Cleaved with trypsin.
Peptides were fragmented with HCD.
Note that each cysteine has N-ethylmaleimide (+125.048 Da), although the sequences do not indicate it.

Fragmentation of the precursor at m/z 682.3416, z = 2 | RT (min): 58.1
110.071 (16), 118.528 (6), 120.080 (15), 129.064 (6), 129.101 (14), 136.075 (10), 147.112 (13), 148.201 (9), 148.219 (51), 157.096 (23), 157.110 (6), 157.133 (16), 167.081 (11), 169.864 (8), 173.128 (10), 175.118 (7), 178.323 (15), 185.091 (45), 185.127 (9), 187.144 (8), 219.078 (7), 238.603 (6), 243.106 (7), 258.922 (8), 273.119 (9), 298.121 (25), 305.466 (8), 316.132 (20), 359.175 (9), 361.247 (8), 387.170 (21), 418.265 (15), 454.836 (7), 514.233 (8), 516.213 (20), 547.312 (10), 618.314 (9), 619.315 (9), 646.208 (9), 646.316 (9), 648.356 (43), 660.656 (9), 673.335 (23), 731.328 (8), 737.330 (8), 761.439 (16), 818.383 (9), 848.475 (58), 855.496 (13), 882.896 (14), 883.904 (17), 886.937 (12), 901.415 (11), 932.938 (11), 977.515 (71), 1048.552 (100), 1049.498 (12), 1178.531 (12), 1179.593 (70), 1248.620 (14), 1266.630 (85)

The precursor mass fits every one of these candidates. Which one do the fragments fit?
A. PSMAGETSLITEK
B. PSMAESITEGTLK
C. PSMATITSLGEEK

B = PSMAESITEGTLK.

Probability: 99%
Labelled peaks:
129.101	y1-H2O
147.112	y1
157.096	a2
167.081	b2-H2O
185.091	b2
219.078	SM internal
298.121	b3-H2O
316.132	b3
359.175	a4
361.247	y3
387.170	b4
418.265	y4
516.213	b5
547.312	y5
648.356	y6
673.335	precursor-H2O²⁺
761.439	y7
848.475	y8
977.515	y9
1048.552	y10
1179.593	y11
1248.620	y12-H2O
1266.630	y12